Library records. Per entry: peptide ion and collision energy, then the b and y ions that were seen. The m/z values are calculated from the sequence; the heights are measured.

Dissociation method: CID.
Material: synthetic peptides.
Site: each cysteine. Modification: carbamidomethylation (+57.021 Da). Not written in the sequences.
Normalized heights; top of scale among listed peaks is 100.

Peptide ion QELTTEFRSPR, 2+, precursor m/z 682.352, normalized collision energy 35
258.11	29	b_2
359.20	6	y_3
371.19	42	b_3
446.74	2	y_7^2
472.24	1	b_4
497.26	3	y_8^2
503.25	7	b_8^2
515.30	2	y_4
546.77	18	b_9^2
553.80	11	y_9^2
573.29	3	b_5
595.30	5	b_10^2
618.32	37	y_10^2
662.37	2	y_5
791.42	2	y_6
993.51	100	y_8
1005.50	4	b_8
1106.60	19	y_9
1189.58	2	b_10
1235.64	24	y_10

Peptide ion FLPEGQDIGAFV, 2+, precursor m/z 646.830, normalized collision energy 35
261.16	6	b_2
265.15	50	y_2
336.19	4	y_3
393.21	35	y_4
487.26	15	b_4
506.30	15	y_5
544.28	17	b_5
621.32	100	y_6
672.34	93	b_6
749.38	4	y_7
787.36	13	b_7
806.40	24	y_8
900.45	72	b_8
935.45	4	y_9
957.47	9	b_9
1028.50	89	b_10
1032.50	7	y_10
1175.57	20	b_11

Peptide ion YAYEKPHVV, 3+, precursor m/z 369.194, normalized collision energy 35
118.09	16	y_1
217.15	6	y_2
226.14	2	y_4^2
235.11	24	b_2
290.18	3	y_5^2
328.16	4	b_5^2
354.21	32	y_3
398.17	3	b_3
436.24	68	y_7^2
445.21	14	b_7^2
451.27	13	y_4
471.76	100	y_8^2
494.75	28	b_8^2
527.21	2	b_4
579.36	3	y_5
655.31	5	b_5
708.40	2	y_6

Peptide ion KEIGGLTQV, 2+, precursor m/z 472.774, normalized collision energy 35
246.14	19	y_2
258.14	7	b_2
347.19	39	y_3
350.21	20	b_7^2
371.23	62	b_3
414.23	79	b_8^2
428.25	11	b_4
460.28	7	y_4
485.27	17	b_5
517.30	6	y_5
574.32	37	y_6
598.36	100	b_6
687.40	20	y_7
699.40	68	b_7
816.45	2	y_8
827.46	95	b_8